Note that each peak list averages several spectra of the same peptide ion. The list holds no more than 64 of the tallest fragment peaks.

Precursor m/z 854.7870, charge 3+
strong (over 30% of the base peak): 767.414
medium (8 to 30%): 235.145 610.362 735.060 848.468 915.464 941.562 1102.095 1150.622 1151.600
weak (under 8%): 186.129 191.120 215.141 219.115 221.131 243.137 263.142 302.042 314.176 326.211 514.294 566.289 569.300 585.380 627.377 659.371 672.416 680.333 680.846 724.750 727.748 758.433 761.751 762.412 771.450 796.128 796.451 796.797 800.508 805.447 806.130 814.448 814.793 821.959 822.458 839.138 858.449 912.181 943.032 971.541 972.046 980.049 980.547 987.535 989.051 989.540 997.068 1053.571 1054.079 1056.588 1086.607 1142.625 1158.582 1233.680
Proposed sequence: YVPPEGQSLREHIDGLWPVLTR (confidence 90%)
Elemental formula: C117H180N32O33 | Intensity explained: 51% | Backbone bonds with an ion: 9 of 21 | Taxon: Escherichia coli | Order not shown by the fragments: Y1-V2, G6-L9, R10-I13, G15-L16, P18-R22
Assignments: 186.129 -> y3-H2O(2+) | 235.145 -> a2 | 263.142 -> b2 | 585.380 -> y5 | 735.060 -> y19(3+) | 767.414 -> y20(3+) | 771.450 -> y6 | 796.451 -> y13(2+) | 941.562 -> y8 | 980.049 -> y17-H2O(2+) | 980.547 -> y17-NH3(2+) | 989.051 -> y17(2+) | 989.540 -> y17(2+) isotope | 1053.571 -> y18(2+) | 1054.079 -> y18(2+) isotope | 1056.588 -> y9 | 1102.095 -> y19(2+) | 1150.622 -> y20(2+)

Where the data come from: Origin (species): Escherichia coli. Peptides were fragmented with HCD.